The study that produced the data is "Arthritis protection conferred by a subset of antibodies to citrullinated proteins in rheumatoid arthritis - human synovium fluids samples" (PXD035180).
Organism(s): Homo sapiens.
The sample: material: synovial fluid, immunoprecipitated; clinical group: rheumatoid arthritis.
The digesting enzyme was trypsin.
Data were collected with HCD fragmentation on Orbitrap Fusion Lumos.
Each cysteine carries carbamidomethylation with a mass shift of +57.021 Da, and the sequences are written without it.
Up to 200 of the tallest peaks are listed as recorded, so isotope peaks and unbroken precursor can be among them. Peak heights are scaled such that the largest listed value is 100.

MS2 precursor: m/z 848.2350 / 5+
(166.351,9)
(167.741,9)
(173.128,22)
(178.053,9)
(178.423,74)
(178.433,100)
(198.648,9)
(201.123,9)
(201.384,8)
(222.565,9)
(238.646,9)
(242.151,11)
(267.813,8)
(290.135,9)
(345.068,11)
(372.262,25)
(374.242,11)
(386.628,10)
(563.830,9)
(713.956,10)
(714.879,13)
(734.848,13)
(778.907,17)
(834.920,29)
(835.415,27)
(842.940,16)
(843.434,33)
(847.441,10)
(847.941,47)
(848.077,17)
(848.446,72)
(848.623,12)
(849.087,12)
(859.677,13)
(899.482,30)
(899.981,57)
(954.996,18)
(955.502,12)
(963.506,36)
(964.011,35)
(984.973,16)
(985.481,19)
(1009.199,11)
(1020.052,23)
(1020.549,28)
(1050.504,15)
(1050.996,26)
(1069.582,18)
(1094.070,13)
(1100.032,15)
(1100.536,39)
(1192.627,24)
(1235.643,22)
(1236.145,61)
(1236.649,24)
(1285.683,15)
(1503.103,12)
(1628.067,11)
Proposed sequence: SLGFCDTTNKGLFQVVSGGMVLQLQQGDQVWVEKDPKK
Match probability: 90%
Modifications: only the fixed ones | Molecular formula: C187H298N50O58S2 | Monoisotopic mass: 4236.1348 Da | Bond coverage: 12 of 37 | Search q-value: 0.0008 | Protein's organism: Homo sapiens | Order taken from the database: S1-L2, G3-V15, S17-G19, G27-D35, P36-K38
Explained peaks:
  372.262 y3 +PKK
  714.879 y12++
  778.907 y13++ +Q
  842.940 y14++ +Q
  899.482 y15++ +L
  963.506 y16++ +Q
  1020.052 y17++ +L
  1069.582 y18++ +V
  1235.643 y22++
  201.123 b2 +SL
  834.920 b15++
  984.973 b19++
  1050.504 b20++ +M
  1100.032 b21++ +V
  954.996 y16-NH3++
  173.128 a2
  835.415 b15++ iso1
  899.981 y15++ iso1
  955.502 y16-NH3++ iso1
  964.011 y16++ iso1
  985.481 b19++ iso1
  1020.549 y17++ iso1
  1050.996 b20++ iso1
  1100.536 b21++ iso1
  1236.145 y22++ iso1
  1236.649 y22++ iso2